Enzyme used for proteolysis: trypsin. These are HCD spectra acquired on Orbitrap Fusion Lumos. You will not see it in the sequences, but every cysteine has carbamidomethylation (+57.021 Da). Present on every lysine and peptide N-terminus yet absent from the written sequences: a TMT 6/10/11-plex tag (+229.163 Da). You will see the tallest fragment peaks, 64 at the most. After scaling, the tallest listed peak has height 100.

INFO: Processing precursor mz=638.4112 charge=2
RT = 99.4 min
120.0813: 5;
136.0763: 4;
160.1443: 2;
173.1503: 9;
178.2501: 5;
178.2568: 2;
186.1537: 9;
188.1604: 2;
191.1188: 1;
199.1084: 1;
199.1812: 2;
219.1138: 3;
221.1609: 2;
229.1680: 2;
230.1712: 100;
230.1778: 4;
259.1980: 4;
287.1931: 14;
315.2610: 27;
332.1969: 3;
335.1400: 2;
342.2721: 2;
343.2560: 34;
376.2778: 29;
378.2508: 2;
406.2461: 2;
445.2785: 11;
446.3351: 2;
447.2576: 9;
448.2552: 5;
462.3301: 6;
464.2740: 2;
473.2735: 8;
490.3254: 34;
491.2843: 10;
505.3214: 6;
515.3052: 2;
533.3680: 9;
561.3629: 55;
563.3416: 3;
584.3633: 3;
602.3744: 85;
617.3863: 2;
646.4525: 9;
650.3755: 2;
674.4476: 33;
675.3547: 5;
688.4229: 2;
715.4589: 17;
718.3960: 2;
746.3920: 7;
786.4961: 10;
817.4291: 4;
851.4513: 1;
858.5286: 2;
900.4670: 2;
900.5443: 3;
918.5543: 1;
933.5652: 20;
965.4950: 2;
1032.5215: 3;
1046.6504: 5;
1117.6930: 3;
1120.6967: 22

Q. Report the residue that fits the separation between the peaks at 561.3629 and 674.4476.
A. The two peaks differ by 113.0847; this matches leucine or isoleucine (L/I), residue mass 113.0841.

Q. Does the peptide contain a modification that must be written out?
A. No modification to report.

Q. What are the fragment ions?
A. 376.2778 -> y1 | 505.3214 -> y2 | 602.3744 -> y3 | 715.4589 -> y4 | 786.4961 -> y5 | 933.5652 -> y6 | 343.2560 -> b1 | 490.3254 -> b2 | 561.3629 -> b3 | 674.4476 -> b4 | 900.5443 -> b6 | 584.3633 -> y3-H2O | 315.2610 -> a1 | 462.3301 -> a2 | 533.3680 -> a3 | 646.4525 -> a4 | 191.1188 -> FA-CO internal | 219.1138 -> FA internal | 332.1969 -> FAL internal | 120.0813 -> imm(F) | 230.1712 -> intact tag

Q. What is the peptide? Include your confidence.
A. {"IFALPEK": "firm"}